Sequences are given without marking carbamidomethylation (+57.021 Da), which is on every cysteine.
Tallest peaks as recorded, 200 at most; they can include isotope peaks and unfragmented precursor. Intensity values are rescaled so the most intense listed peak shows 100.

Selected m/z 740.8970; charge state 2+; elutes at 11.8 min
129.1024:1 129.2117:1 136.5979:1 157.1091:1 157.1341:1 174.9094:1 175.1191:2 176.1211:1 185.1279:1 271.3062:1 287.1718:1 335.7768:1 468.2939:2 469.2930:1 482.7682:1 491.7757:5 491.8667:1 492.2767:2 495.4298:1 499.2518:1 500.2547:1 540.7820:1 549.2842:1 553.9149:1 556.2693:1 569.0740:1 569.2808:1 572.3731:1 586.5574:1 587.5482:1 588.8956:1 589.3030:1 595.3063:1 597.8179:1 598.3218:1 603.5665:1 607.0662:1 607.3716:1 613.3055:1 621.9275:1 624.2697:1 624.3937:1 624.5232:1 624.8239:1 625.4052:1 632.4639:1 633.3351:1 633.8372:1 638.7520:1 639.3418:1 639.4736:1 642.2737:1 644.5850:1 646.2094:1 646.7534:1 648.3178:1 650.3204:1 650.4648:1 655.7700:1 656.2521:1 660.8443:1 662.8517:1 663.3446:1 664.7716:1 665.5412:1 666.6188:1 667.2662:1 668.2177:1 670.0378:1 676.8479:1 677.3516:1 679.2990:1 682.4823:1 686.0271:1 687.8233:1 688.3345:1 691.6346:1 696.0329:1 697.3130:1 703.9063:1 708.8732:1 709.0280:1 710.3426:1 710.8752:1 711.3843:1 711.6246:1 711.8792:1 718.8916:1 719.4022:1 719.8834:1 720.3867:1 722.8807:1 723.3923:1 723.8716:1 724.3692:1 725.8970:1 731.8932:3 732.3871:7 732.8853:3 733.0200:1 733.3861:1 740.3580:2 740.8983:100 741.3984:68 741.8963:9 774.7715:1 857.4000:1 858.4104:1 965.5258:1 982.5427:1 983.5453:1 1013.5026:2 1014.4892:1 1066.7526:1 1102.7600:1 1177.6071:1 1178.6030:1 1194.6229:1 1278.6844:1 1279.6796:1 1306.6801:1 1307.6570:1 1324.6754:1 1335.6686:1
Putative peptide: KSAPDTQERPPVR
Conf.: 99%
Elemental formula: C62H105N21O21
Theoretical neutral mass: 1479.7794 Da
Precursor error: +0.0 ppm
Backbone bonds with an ion: 8 of 12
Protein: Cyclic GMP-AMP synthase (CGAS, Q8N884)
Location: 63-75
Species: Homo sapiens
Annotation:
175.12 y1
468.29 y4
624.39 y5
982.54 y8
491.78 y8^2
549.28 y9^2
1194.62 y10
597.82 y10^2
633.34 y11^2
676.85 y12^2
287.17 b3
499.25 b5
857.40 b8
1013.50 b9
1306.68 b12
157.11 y1-18
607.37 y5-17
965.53 y8-17
482.77 y8-18^2
1177.61 y10-17
589.30 y10-17^2
624.82 y11-17^2
1335.67 y12-17
710.34 b7-18
595.31 b11-18^2
1278.68 a12
731.89 parent-18^2
732.39 parent-17^2
740.90 parent^2
176.12 y1 M+1
469.29 y4 M+1
492.28 y8^2 M+1
500.25 b5 M+1
598.32 y10^2 M+1
633.84 y11^2 M+1
677.35 y12^2 M+1
732.89 parent-17^2 M+1
733.39 parent-17^2 M+2
741.40 parent^2 M+1
741.90 parent^2 M+2
858.41 b8 M+1
983.55 y8 M+1
1178.60 y10-17 M+1
1279.68 a12 M+1

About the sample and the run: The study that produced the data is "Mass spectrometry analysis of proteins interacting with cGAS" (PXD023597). Sample origin: Homo sapiens. Sample conditions: strain: HEK293A; material: cell lysate immunoprecipitate; extract: S-protein agarose pull-down, SDS-PAGE gel slices, trypsin digest. Cleavage enzyme: trypsin. The instrument in this experiment was LTQ Orbitrap Elite; ions were fragmented by HCD.